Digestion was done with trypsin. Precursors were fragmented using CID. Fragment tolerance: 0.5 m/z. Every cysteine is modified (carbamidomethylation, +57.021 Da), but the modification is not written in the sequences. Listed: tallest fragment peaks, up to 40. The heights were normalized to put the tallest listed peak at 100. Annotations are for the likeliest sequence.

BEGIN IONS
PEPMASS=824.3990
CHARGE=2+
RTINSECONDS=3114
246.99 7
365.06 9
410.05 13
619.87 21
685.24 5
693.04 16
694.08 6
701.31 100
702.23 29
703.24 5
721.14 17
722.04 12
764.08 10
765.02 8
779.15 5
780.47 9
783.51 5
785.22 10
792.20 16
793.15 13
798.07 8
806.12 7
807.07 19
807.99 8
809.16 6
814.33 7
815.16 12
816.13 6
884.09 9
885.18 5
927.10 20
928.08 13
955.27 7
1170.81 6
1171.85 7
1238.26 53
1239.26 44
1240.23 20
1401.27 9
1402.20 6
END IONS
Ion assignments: 693.04 y6, 764.08 y7, 927.10 y8, 1238.26 y11, 619.87 y11²⁺, 1401.27 y12, 701.31 y12²⁺, 246.99 b2, 410.05 b3, 721.14 b6, 884.09 b7, 955.27 b8, 815.16 parent-H2O²⁺, 694.08 y6 13C, 885.18 b7 13C, 928.08 y8 13C, 1239.26 y11 13C, 1402.20 y12 13C
Possible peptides:
1. VFYPTLYASESENK: 0.90
Formula: C76H110N16O25; Theoretical neutral mass: 1646.7828 Da; Bonds covered: 5 of 13; Neutral mass: 1646.783 Da